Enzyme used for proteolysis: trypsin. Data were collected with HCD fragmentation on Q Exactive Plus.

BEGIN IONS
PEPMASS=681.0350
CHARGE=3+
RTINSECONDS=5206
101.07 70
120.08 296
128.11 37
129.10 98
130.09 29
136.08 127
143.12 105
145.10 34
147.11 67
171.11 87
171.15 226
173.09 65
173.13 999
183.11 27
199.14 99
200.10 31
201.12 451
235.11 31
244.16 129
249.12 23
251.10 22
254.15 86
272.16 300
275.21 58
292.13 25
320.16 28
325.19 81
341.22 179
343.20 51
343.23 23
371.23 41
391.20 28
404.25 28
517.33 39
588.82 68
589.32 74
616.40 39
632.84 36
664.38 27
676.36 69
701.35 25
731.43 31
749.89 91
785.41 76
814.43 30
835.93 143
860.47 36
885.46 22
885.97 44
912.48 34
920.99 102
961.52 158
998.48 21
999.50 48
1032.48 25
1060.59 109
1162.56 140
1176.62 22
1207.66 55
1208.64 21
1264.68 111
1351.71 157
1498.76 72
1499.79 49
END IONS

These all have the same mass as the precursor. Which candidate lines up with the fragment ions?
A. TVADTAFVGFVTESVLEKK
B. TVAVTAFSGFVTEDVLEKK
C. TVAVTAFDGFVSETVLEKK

TVAVTAFSGFVTEDVLEKK, choice B.

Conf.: 0.99
Ions assigned: 120.08 = imm(F), 129.10 = y1-H2O, 130.09 = y1-NH3, 143.12 = int. VA-CO, 145.10 = int. TA-CO, 147.11 = y1, 171.11 = int. VA, 173.09 = int. TA, 173.13 = a2, 183.11 = b2-H2O, 201.12 = b2, 235.11 = int. FS, 244.16 = a3, 254.15 = b3-H2O, 272.16 = b3, 275.21 = y2, 292.13 = int. FSG, 320.16 = int. TAF, 343.20 = int. AVTA, 343.23 = a4, 371.23 = b4, 391.20 = int. SGFV, 404.25 = y3, 517.33 = y4, 616.40 = y5, 632.84 = y11 2+, 676.36 = y12 2+, 731.43 = y6, 749.89 = y13 2+, 785.41 = y14 2+, 835.93 = y15 2+, 860.47 = y7, 912.48 = y17-NH3 2+, 920.99 = y17 2+, 961.52 = y8, 1060.59 = y9, 1207.66 = y10, 1264.68 = y11, 1351.71 = y12, 1498.76 = y13